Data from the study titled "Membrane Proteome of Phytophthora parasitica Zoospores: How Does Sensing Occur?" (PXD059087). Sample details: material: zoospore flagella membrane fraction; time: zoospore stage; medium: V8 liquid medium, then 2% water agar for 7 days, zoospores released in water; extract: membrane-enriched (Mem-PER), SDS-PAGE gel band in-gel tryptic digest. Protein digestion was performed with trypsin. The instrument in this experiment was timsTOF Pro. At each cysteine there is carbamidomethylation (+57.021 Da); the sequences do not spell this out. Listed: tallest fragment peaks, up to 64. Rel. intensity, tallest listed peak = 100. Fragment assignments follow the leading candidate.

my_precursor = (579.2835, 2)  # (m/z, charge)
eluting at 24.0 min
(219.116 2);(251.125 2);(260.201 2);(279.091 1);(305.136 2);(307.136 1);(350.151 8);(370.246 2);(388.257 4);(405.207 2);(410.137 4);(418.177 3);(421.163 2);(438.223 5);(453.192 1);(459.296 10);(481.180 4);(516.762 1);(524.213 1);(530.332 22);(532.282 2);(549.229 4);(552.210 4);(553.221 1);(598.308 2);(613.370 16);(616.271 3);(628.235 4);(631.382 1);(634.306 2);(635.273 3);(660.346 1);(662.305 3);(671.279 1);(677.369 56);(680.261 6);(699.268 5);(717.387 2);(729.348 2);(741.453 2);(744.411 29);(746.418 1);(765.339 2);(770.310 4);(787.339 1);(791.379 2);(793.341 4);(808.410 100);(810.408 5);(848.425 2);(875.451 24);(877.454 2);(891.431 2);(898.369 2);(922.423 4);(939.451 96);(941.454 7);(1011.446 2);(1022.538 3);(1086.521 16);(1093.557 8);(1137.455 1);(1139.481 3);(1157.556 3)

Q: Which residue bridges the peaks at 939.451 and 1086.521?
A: Peak-to-peak difference 147.070; matches phenylalanine (F), residue mass 147.068.

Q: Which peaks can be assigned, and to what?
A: {"y2": 260.20, "y3": 388.26, "y4": 459.30, "y5": 530.33, "y6": 677.37, "y7": 808.41, "y8": 939.45, "y9": 1086.52, "b2": 219.12, "b3": 350.15, "b5": 628.24, "b6": 699.27, "b7": 770.31, "b8": 898.37, "b9": 1011.45, "y3-H2O": 370.25, "y6-CH4SO": 613.37, "y6-NH3": 660.35, "y7-CH4SO": 744.41, "y7-NH3": 791.38, "y8-CH4SO": 875.45, "y8-NH3": 922.42, "b6-CH4SO": 635.27, "a6": 671.28, "parent": 1157.56, "M[Oxidation]AAQ internal": 418.18, "MM[Oxidation]AA internal": 421.16}

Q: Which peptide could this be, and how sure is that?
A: AFMMM[Oxidation]AAQIK 99%

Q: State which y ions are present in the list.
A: y2, y3, y4, y5, y6, y7, y8 and y9.